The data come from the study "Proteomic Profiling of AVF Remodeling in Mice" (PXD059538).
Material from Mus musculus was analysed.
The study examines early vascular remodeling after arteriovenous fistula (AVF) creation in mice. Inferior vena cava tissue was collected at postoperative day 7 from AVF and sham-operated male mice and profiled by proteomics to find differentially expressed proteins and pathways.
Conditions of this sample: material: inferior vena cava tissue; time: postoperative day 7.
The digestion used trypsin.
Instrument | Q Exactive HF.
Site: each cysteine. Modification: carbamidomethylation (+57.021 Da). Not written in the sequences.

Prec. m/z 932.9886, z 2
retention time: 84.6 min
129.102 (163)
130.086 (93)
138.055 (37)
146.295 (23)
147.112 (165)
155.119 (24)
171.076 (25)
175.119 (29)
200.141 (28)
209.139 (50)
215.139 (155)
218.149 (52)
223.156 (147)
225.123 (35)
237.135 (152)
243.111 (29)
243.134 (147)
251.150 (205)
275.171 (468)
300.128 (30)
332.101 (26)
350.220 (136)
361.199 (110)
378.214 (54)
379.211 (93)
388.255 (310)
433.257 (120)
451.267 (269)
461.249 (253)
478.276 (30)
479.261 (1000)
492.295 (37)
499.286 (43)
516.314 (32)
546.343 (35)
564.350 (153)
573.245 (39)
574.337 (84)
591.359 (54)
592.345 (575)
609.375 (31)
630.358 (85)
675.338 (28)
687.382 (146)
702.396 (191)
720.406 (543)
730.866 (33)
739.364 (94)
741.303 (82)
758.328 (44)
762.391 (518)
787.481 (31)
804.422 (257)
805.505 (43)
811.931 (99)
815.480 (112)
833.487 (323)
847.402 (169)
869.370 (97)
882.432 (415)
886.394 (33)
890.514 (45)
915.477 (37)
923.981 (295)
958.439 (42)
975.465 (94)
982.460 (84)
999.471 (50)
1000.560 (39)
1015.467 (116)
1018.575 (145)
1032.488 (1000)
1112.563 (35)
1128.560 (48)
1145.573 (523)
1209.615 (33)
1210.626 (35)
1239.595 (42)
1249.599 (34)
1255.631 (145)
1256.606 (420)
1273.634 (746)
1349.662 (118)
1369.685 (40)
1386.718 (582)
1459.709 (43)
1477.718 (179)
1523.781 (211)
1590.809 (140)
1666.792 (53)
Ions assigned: 147.112 -> y1 | 218.149 -> y2 | 275.171 -> y3 | 388.255 -> y4 | 516.314 -> y5 | 630.358 -> y6 | 687.382 -> y7 | 847.402 -> y8 | 975.465 -> y9 | 1032.488 -> y10 | 1145.573 -> y11 | 1273.634 -> y12 | 1386.718 -> y13 | 1523.781 -> y14 | 762.391 -> y14^2 | 811.931 -> y15^2 | 243.134 -> b2 | 479.261 -> b4 | 592.345 -> b5 | 720.406 -> b6 | 833.487 -> b7 | 890.514 -> b8 | 1018.575 -> b9 | 1349.662 -> b12 | 675.338 -> b12^2 | 1477.718 -> b13 | 739.364 -> b13^2 | 1590.809 -> b14 | 129.102 -> y1-H2O | 130.086 -> y1-NH3 | 200.141 -> y2-H2O | 499.286 -> y5-NH3 | 958.439 -> y9-NH3 | 1015.467 -> y10-NH3 | 1128.560 -> y11-NH3 | 1256.606 -> y12-NH3 | 1369.685 -> y13-NH3 | 225.123 -> b2-H2O | 461.249 -> b4-H2O | 574.337 -> b5-H2O | 702.396 -> b6-H2O | 815.480 -> b7-H2O | 1000.560 -> b9-H2O | 1459.709 -> b13-H2O | 215.139 -> a2 | 451.267 -> a4 | 564.350 -> a5 | 923.981 -> prec-H2O^2 | 209.139 -> int VH-CO | 223.156 -> int HI-CO | 237.135 -> int VH | 251.150 -> int HI | 300.128 -> int GNQ | 332.101 -> int CGN | 350.220 -> int IVH | 379.211 -> int HIQ | 478.276 -> int VHIQ | 492.295 -> int HIQI
Best match: EIVHIQIGQCGNQIGAK - secure, 99%
Modified residues: only the fixed ones | Elemental formula: C79H133N25O25S | Calculated mass: 1863.9625 Da | Intensity explained: 85% | Cleavages seen: 15 of 16 | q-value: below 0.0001 | Precursor neutral mass: 1863.963 Da | Stretches of unproven order: E1-I2